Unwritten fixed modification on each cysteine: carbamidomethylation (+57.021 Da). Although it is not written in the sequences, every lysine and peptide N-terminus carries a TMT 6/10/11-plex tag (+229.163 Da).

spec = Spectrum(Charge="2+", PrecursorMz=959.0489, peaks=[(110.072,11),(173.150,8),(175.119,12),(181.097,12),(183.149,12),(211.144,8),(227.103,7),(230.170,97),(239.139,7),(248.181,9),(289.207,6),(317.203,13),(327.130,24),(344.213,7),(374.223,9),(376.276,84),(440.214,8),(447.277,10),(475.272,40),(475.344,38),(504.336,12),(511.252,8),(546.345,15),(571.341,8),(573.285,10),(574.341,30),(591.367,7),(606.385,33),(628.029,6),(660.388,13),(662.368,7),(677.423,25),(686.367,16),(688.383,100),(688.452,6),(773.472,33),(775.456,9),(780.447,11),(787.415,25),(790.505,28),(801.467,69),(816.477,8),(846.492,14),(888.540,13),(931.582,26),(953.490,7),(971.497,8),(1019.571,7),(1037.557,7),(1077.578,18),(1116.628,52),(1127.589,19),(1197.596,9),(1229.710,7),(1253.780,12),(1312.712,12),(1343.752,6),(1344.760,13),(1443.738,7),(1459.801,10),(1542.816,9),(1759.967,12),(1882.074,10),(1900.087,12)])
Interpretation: SGTVNLPNDIAMVK
Chance of being right: 0.99
Other contenders: none
Calculated mass: 1916.0807 Da
Bonds covered: 12 of 13
Order taken from the database: N8-D9
Fragment assignments:
ion	m/z
int LP-CO	183.149
int LP	211.144
cleaved tag	230.170
a1	289.207
b1	317.203
int PND	327.130
b2	374.223
y1	376.276
int LPND	440.214
a3	447.277
b3	475.272
y2	475.344
int PNDIA	511.252
a4	546.345
b4	574.341
y3	606.385
a5	660.388
y4	677.423
b5	688.383
y5-NH3	773.472
y5	790.505
b6	801.467
y7	1019.571
y8	1116.628
b9	1127.589
y9	1229.710
y10	1343.752

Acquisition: Sampled organism(s): Staphylococcus aureus. Experimental condition: tmt mix: ticagrelor doses and temperatures (2D thermal proteome profiling). Protease used: trypsin. The instrument used was Q Exactive.